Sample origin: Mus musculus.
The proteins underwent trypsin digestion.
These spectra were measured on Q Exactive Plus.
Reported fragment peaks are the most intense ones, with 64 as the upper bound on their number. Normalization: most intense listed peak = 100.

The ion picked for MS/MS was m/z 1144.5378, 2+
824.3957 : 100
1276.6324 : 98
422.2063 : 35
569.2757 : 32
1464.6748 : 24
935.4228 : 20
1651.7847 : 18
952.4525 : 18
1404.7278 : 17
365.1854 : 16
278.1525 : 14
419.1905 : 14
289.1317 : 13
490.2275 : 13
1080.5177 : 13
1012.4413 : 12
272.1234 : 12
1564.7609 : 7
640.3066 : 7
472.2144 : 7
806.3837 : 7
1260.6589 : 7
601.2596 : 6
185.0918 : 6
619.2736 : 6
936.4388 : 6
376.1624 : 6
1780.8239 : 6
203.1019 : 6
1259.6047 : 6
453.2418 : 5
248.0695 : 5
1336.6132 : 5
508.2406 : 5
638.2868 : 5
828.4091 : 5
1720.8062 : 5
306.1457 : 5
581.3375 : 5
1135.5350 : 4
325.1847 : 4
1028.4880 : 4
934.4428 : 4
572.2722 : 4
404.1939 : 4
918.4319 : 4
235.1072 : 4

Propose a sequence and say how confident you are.
TTSFAESC(+57.02)KPVQQPSAFGSMK [99%]

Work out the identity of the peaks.
y8 824.3957
y12 1276.6324
y4 422.2063
y5 569.2757
b13 1464.6748
y9-17 935.4228
y15 1651.7847
y9 952.4525
y13 1404.7278
y3 365.1854
y2 278.1525
b4-18 419.1905
int(C(+57.02)K) 289.1317
b5-18 490.2275
y10 1080.5177
b9 1012.4413
b3-18 272.1234
y14 1564.7609
y6 640.3066
y8-18 806.3837
b2-18 185.0918
b6-18 619.2736
int(SC(+57.02)K) 376.1624
y16 1780.8239
b2 203.1019
y12-17 1259.6047
int(PVQQ) 453.2418
int(SC(+57.02)) 248.0695
b12 1336.6132
b5 508.2406
int(SFA) 306.1457
precursor-18^2+ 1135.5350
int(PVQ) 325.1847
y9-18 934.4428
y4-18 404.1939
int(SF) 235.1072

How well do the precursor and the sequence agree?
The calculated m/z is 1144.5379, so the error is -0.1 ppm.

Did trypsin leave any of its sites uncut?
No site was missed.

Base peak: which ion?
Identity of m/z 824.3957: y8 - the last 8 residues (PSAFGSMK), charge 1+.